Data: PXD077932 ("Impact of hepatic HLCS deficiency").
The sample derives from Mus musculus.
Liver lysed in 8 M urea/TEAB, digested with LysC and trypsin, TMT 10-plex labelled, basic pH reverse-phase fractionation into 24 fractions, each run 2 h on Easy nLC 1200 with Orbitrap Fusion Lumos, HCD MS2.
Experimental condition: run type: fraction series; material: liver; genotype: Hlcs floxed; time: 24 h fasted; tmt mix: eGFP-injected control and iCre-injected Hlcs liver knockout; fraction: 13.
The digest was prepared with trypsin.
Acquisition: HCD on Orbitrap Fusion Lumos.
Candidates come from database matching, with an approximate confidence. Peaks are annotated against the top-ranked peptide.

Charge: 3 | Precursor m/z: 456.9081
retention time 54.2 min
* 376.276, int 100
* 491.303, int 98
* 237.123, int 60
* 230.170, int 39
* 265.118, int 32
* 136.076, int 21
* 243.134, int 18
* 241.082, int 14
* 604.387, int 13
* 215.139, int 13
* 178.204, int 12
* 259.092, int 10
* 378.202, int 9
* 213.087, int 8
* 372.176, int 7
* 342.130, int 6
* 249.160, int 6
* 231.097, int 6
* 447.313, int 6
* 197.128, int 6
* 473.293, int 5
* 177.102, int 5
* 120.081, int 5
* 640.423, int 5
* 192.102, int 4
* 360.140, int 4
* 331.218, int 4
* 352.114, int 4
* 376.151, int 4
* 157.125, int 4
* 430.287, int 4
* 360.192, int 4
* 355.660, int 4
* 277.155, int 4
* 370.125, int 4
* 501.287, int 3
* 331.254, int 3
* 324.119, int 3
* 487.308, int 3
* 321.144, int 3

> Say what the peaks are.
376.276: y1; 491.303: y2; 604.387: y3; 265.118: b2; 378.202: b3; 473.293: y2-H2O; 360.192: b3-H2O; 237.123: a2; 215.139: internal LE-CO; 231.097: internal EE-CO; 241.082: internal EE-H2O; 243.134: internal LE; 249.160: internal YL-CO; 259.092: internal EE; 277.155: internal YL; 372.176: internal LEE; 136.076: imm(Y); 230.170: intact tag

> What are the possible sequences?
TYLEEELDK[TMT6plex] [confident]

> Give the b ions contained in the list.
b2 and b3.

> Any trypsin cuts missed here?
None were missed.